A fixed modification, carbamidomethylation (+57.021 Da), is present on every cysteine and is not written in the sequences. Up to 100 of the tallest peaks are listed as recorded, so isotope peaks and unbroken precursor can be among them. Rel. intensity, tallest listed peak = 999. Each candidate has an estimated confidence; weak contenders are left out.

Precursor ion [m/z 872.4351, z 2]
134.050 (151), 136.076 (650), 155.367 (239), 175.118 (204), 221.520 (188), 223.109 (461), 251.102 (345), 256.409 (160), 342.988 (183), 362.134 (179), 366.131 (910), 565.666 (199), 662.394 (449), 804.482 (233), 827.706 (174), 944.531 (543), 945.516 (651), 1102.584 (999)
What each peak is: y1 (175.118), y6 (662.394), y9 (944.531), y11 (1102.584), b2 (251.102), b3 (366.131), a2 (223.109), imm Y (136.076)
Leading candidate: SYDYLGTPANGLVAFR
Est. probability: 0.90
Competing matches: -
Formula: C80H118N20O24
Mass error: -4.1 ppm
Intensity explained: 66%
Bond coverage: 6 of 15
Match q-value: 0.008
Measured neutral mass: 1742.856 Da

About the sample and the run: Peptides were generated by digestion with trypsin. Instrument of acquisition: Orbitrap Fusion. Fragments with a clear isotope pattern were recalculated as singly charged ions.